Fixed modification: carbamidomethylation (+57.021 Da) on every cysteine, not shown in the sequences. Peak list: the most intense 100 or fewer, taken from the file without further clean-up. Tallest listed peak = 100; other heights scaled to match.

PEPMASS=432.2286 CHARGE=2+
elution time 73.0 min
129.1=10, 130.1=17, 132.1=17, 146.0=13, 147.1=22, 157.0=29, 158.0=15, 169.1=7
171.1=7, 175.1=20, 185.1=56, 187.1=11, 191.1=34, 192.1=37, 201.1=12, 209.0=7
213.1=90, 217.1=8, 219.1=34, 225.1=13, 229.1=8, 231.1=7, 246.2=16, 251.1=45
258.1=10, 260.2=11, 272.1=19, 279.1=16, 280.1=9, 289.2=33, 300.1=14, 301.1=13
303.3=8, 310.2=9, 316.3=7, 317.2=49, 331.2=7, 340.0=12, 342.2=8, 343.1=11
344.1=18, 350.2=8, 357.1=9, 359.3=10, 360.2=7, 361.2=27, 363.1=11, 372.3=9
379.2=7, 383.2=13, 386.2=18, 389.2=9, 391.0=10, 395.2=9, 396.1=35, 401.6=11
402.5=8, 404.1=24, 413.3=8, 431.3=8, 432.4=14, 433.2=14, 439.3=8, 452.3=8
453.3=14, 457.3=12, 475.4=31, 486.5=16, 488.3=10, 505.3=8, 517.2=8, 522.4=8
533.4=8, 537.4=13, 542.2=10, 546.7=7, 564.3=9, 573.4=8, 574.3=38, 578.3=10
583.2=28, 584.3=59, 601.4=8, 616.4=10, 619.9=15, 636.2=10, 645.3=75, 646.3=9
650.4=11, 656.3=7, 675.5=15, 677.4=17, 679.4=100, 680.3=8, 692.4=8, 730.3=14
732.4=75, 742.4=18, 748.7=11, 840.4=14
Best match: MSAVAWAK
Match confidence: high
Alternatives: none
Modified residues: none; Molecular formula: C39H62N10O10S; Theoretical neutral mass: 862.4371 Da; Error: +6.4 ppm; Cleavages seen: 5 of 7; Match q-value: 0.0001; From protein: Alanine--tRNA ligase (CGC20_16100, A0A3Q8ICG8); Position in protein: 915-922; Protein's organism: Leishmania donovani; Precursor neutral mass: 862.443 Da; Order not fixed by the main ion series: A5-A7
Ions assigned: 129.1 is y1-18; 130.1 is y1-17; 147.1 is y1; 191.1 is a2; 201.1 is b2-18 or y2-17; 219.1 is b2; 272.1 is b3-18; 386.2 is y3-18; 389.2 is b4; 475.4 is y4; 574.3 is y5; 645.3 is y6; 732.4 is y7

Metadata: Taxon: Leishmania donovani. Conditions of this sample: strain: HU3; material: promastigote cells; time: mid-logarithmic growth phase; medium: RPMI with 10% fetal bovine serum and hemin. Proteins were cut into peptides with trypsin. The mass spectrometer was LTQ Orbitrap Velos. Fragments were measured at unit resolution, so match them within 0.5 m/z.